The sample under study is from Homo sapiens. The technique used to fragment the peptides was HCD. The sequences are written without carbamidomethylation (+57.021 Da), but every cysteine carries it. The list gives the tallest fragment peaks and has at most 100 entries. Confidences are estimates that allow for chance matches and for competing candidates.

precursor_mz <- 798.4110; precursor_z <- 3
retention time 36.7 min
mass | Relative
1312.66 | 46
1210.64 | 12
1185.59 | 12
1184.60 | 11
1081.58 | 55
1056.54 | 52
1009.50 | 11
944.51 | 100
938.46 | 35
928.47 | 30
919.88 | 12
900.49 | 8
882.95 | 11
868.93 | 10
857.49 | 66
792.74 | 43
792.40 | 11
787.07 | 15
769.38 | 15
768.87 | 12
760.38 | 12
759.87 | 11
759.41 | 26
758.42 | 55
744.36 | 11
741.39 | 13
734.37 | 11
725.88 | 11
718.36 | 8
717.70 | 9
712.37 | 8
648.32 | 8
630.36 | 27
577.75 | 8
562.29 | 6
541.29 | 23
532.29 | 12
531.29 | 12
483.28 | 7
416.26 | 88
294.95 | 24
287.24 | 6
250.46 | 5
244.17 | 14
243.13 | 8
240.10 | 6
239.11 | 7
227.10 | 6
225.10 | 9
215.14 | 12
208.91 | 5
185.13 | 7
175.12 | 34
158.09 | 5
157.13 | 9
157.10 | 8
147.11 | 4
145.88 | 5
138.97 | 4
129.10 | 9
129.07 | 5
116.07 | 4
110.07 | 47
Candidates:
1. LESEREALQQQHSVQVDQLR, 99%
Formula: C99H165N33O36
Monoisotopic mass: 2392.2095 Da
Mass error: +0.7 ppm
Protein match: NF-kappa-B essential modulator (IKBKG, Q9Y6K9)
Taxon: Homo sapiens
Precursor neutral mass: 2392.211 Da
Interpreted peaks:
175.12,y1+
416.26,y3+
531.29,y4+
630.36,y5+
758.42,y6+
857.49,y7+
944.51,y8+
1081.58,y9+
541.29,y9++
717.70,y18+++
243.13,b2+
744.36,b6+
928.47,b8+
1056.54,b9+
1184.60,b10+
1312.66,b11+
768.87,b13++
158.09,y1-NH3+
741.39,y6-NH3+
532.29,y9-H2O++
648.32,b11-NH3++
759.87,b13-H2O++
215.14,a2+
900.49,a8+
792.40,precursor-H2O+++
792.74,precursor-NH3+++
157.13,int(AL-CO)
185.13,int(AL)
225.10,int(HS)
110.07,immonium H
769.38,b13++ iso1